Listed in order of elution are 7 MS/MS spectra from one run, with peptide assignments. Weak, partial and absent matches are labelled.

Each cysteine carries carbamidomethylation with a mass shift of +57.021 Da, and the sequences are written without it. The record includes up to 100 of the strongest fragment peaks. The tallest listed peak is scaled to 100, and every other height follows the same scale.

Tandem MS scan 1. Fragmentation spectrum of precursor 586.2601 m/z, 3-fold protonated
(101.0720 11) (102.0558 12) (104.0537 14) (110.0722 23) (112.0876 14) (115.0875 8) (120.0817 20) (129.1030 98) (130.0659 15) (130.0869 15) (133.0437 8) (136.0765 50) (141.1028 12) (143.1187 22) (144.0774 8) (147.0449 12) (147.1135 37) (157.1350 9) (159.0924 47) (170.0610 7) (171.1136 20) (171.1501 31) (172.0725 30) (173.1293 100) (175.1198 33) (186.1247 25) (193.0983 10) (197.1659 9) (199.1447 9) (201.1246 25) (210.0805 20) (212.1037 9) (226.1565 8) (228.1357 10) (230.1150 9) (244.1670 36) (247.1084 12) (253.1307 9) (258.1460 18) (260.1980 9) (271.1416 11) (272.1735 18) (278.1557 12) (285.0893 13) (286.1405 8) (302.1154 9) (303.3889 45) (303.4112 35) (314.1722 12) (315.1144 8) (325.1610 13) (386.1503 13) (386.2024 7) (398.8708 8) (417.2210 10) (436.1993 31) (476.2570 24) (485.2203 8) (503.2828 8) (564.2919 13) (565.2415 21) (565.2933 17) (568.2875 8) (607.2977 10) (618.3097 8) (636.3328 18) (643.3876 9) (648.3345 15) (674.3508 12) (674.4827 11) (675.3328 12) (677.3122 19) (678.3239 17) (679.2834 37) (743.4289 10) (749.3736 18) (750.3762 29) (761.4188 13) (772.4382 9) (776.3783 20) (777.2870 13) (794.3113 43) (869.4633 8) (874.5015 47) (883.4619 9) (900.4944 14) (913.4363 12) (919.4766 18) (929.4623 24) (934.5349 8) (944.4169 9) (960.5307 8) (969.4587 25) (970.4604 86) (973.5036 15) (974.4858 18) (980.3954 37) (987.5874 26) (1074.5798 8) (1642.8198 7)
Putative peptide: YKGPCAVWDNETCR picked at isotope +1 (99%)
Modifications: only the fixed ones; Calculated monoisotopic mass: 1754.7505 Da; Protein match: Drosomycin (Drs, P41964); Protein positions: 33-46
Explained peaks: {"y1": 175.1198, "y3": 436.1993, "y4": 565.2415, "y5": 679.2834, "y6": 794.3113, "y7": 980.3954, "b6": 677.3122, "b7": 776.3783, "y6-NH3": 777.2870, "immonium E": 102.0558, "immonium R-NH3": 112.0876, "immonium C(cam)": 133.0437, "immonium Y": 136.0765, "immonium W": 159.0924}

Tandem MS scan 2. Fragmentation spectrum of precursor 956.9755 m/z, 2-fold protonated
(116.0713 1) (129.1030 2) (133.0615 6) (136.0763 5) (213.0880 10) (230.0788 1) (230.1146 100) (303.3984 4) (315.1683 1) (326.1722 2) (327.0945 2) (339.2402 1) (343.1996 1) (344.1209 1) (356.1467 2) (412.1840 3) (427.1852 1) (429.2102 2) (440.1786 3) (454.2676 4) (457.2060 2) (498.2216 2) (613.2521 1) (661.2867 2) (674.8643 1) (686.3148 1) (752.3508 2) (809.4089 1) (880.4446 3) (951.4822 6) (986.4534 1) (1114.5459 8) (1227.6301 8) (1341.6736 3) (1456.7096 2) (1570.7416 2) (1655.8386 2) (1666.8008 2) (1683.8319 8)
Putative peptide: KPIDPEEAAYINN[Deamidated]GGIPN (98%)
Modifications: deamidation on N13; Calculated monoisotopic mass: 1911.9214 Da; Protein match: GM12693p (Dmel\CG44242, B7YZH7); Protein positions: 53-70
Explained peaks: {"y1": 133.0615, "y2": 230.1146, "y3": 343.1996, "y7": 686.3148, "b3": 339.2402, "b4": 454.2676, "b7": 809.4089, "b8": 880.4446, "b9": 951.4822, "b10": 1114.5459, "b11": 1227.6301, "b12": 1341.6736, "b13": 1456.7096, "b15": 1570.7416, "b16": 1683.8319, "y2-NH3": 213.0880, "y3-NH3": 326.1722, "b16-NH3": 1666.8008, "a16": 1655.8386, "internal-NN[Deamidated]": 230.0788, "internal-NN[Deamidated]GG": 344.1209, "internal-PEE": 356.1467, "internal-PEEA": 427.1852, "internal-PEEAA": 498.2216, "internal-PEEAAY": 661.2867, "immonium Y": 136.0763}

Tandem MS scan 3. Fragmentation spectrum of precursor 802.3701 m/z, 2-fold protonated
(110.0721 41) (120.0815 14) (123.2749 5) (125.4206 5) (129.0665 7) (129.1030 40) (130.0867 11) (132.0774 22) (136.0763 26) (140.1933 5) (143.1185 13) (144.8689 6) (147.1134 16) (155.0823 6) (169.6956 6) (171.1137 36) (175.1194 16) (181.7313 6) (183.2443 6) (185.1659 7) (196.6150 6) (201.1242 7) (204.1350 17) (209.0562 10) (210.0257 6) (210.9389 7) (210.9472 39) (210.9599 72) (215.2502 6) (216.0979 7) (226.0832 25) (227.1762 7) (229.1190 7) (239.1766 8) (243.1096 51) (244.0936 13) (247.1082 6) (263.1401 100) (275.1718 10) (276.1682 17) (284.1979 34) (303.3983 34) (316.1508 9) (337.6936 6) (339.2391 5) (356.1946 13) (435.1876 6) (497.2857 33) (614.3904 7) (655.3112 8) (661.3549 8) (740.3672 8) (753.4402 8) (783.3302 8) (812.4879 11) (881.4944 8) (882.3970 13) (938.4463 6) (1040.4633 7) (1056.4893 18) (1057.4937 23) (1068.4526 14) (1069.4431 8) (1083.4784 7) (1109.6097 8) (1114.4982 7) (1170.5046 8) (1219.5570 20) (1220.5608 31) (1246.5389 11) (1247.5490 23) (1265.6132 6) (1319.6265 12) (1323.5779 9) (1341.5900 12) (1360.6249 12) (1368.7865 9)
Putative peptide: NQIYDCFGTEVAGK picked at isotope +2 (99%)
Modifications: only the fixed ones; Calculated monoisotopic mass: 1600.7192 Da
Explained peaks: {"y1": 147.1134, "y2": 204.1350, "y3": 275.1718, "y7": 661.3549, "y10": 1083.4784, "y11": 1246.5389, "b2": 243.1096, "b3": 356.1946, "y1-H2O": 129.1030, "y1-NH3": 130.0867, "b2-NH3": 226.0832, "immonium F": 120.0815, "immonium Y": 136.0763, "y11 isotope": 1247.5490}

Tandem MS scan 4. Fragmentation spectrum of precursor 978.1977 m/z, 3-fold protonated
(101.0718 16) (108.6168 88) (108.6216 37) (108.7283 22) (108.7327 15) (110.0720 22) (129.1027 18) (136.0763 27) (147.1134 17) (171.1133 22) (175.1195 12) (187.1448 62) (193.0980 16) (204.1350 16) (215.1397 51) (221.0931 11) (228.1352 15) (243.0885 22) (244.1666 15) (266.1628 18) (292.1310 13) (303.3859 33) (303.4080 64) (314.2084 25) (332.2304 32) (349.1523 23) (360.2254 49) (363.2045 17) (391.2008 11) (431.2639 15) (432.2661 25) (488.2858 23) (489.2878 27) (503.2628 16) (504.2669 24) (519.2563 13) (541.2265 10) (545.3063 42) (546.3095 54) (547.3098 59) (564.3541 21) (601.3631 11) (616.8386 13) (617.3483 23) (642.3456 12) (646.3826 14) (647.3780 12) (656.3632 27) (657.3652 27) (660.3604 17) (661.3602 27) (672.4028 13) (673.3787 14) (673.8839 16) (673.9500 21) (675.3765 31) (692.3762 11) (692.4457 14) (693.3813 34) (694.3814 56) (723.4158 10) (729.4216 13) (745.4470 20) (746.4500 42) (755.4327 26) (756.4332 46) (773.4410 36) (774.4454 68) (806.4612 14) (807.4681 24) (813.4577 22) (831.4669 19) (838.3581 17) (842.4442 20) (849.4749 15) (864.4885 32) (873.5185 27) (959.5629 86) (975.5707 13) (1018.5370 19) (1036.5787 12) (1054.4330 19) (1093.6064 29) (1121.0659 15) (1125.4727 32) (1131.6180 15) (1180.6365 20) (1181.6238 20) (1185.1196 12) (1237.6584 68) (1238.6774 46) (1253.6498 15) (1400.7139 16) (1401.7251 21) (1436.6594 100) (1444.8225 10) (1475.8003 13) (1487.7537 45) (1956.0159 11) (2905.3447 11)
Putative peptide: TIVLHKPAENEIVSYGSGYGGNSLLGKK picked at isotope +1 (98%)
Modifications: none; Calculated monoisotopic mass: 2930.5502 Da; Protein match: Phosphoenolpyruvate carboxykinase [GTP] (Pepck2, Q7JXB5); Protein positions: 235-262
Explained peaks: {"y1": 147.1134, "y3": 332.2304, "y9": 873.5185, "y10": 1036.5787, "y11": 1093.6064, "y11++": 547.3098, "y12": 1180.6365, "y13": 1237.6584, "y14": 1400.7139, "y15": 1487.7537, "b2": 215.1397, "b3": 314.2084, "b5": 564.3541, "b6": 692.4457, "b11++": 616.8386, "b12++": 673.3787, "b13": 1444.8225, "y1-H2O": 129.1027, "a2": 187.1448, "internal-PAENE": 541.2265, "immonium H": 110.0720, "immonium Y": 136.0763, "b12++ isotope": 673.8839, "y14 isotope": 1401.7251}

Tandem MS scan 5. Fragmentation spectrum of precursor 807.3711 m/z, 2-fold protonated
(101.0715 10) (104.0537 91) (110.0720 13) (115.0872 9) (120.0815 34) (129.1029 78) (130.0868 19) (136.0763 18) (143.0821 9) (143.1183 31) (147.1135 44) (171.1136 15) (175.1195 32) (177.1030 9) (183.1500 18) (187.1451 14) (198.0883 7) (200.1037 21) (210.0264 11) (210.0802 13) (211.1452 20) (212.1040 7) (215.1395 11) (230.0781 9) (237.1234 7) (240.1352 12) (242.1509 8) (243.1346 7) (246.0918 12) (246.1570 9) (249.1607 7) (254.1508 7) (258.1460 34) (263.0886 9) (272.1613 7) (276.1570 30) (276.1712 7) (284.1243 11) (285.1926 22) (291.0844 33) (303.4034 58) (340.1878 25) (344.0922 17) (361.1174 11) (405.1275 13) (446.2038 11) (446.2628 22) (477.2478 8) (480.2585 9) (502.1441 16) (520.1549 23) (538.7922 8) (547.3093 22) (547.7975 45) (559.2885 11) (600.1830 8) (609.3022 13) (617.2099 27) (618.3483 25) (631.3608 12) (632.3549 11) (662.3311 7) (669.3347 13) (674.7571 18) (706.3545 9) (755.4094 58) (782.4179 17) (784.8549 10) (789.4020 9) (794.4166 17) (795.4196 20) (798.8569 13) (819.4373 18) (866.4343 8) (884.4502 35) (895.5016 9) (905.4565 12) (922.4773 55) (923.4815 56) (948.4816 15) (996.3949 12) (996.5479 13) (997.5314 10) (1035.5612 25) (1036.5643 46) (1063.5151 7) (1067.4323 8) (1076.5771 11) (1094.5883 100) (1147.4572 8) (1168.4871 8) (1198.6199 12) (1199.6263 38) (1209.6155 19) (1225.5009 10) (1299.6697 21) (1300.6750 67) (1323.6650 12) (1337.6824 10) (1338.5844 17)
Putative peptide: [Formyl]-MMNDPLEHATGIEK (65%); something else (35%)
Explained peaks: {"y1": 147.1135, "y2": 276.1570, "y4": 446.2628, "y5": 547.3093, "y6": 618.3483, "y7": 755.4094, "y8": 884.4502, "y9": 997.5314, "y10": 1094.5883, "y10++": 547.7975, "y11": 1209.6155, "y12": 1323.6650, "y12++": 662.3311, "b2": 291.0844, "b3": 405.1275, "b4": 520.1549, "b5": 617.2099, "b8": 996.3949, "b9": 1067.4323, "b10": 1168.4871, "b11": 1225.5009, "b12": 1338.5844, "y1-H2O": 129.1029, "y1-NH3": 130.0868, "y2-H2O": 258.1460, "y8-H2O": 866.4343, "y10-H2O": 1076.5771, "y10-H2O++": 538.7922, "b4-H2O": 502.1441, "b5-NH3": 600.1830, "a2": 263.0886, "precursor-NH3++": 798.8569, "internal-GI-CO": 143.1183, "internal-GI": 171.1136, "internal-PL-CO": 183.1500, "internal-PL": 211.1452, "internal-LE-CO": 215.1395, "internal-ND": 230.0781, "internal-LE": 243.1346, "internal-MN": 246.0918, "internal-TGI-H2O": 254.1508, "internal-TGI": 272.1613, "internal-PLE": 340.1878, "internal-MND": 361.1174, "internal-PLEH": 477.2478, "immonium M": 104.0537, "immonium H": 110.0720}

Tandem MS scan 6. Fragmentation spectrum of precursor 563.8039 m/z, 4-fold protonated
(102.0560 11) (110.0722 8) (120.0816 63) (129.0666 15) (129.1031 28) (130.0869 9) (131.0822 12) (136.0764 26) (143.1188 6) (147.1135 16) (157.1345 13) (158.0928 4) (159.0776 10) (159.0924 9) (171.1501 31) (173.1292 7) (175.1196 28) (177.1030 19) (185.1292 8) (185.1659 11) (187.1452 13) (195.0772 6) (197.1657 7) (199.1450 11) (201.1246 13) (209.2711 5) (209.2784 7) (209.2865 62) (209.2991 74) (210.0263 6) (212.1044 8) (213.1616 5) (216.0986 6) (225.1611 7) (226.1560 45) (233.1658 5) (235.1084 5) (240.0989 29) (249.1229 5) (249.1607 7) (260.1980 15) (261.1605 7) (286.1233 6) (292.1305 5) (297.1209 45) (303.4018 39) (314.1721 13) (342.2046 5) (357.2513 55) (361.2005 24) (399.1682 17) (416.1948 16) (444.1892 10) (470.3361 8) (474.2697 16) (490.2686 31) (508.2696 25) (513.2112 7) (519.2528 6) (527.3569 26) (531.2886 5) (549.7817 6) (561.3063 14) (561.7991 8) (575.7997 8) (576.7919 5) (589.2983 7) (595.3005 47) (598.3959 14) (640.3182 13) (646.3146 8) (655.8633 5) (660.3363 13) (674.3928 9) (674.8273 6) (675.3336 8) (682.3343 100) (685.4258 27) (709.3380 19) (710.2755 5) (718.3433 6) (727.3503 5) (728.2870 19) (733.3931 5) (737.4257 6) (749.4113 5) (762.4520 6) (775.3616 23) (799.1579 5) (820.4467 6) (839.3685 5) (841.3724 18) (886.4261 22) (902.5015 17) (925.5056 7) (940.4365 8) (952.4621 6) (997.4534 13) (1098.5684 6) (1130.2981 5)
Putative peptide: ILRGQDHCGIESSISAGLPKL picked at isotope +1 (90%)
Modifications: only the fixed ones; Calculated monoisotopic mass: 2250.1791 Da; Protein match: Cathepsin B, isoform A (CtsB, Q9VY87); Protein positions: 320-340
Explained peaks: {"y2": 260.1980, "y3": 357.2513, "y4": 470.3361, "y5": 527.3569, "y6": 598.3959, "y7": 685.4258, "b7": 820.4467, "b9++": 519.2528, "b10++": 575.7997, "b11++": 640.3182, "b13++": 727.3503, "b12-H2O++": 674.8273, "b13-H2O++": 718.3433, "immonium E": 102.0560, "immonium H": 110.0722, "b12-H2O++ isotope": 675.3336}

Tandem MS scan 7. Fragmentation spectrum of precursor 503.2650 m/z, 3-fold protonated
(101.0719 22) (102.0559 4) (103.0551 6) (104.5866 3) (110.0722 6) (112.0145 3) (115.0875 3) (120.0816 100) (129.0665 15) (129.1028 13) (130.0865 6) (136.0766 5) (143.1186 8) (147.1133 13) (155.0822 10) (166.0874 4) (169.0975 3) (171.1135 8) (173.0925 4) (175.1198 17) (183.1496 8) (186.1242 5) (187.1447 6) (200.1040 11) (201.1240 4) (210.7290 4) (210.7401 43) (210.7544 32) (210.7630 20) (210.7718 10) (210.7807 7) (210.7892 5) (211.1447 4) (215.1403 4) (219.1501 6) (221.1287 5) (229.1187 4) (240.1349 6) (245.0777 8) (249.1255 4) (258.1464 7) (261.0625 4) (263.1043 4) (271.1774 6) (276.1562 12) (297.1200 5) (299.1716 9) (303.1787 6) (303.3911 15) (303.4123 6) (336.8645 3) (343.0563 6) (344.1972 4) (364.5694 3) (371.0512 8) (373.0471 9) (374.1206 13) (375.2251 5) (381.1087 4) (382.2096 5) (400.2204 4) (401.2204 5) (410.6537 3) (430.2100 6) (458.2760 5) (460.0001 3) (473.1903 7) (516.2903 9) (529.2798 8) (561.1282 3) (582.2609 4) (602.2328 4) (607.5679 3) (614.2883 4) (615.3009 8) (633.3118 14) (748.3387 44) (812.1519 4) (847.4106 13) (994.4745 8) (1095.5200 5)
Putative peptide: GAAVITFVDEEVEK picked at isotope +1 (99%)
Modifications: none; Calculated monoisotopic mass: 1505.7613 Da; Protein match: GM14617p (Mccc1, Q9V9T5); Protein positions: 685-698
Explained peaks: {"y1": 147.1133, "y2": 276.1562, "y3": 375.2251, "y5": 633.3118, "y6": 748.3387, "y7": 847.4106, "y8": 994.4745, "y9": 1095.5200, "b2": 129.0665, "b3": 200.1040, "b4": 299.1716, "y1-H2O": 129.1028, "y1-NH3": 130.0865, "y2-H2O": 258.1464, "y5-H2O": 615.3009, "a2": 101.0719, "a4": 271.1774, "internal-DEE": 374.1206, "internal-VDEE": 473.1903, "immonium E": 102.0559, "immonium F": 120.0816}

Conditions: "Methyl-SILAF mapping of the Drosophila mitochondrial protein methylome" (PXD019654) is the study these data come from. Source organism: Drosophila melanogaster. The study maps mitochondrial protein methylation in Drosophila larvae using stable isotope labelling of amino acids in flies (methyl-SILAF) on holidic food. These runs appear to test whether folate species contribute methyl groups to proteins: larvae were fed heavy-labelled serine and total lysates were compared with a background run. Enzyme: trypsin. Method used for fragmentation: HCD.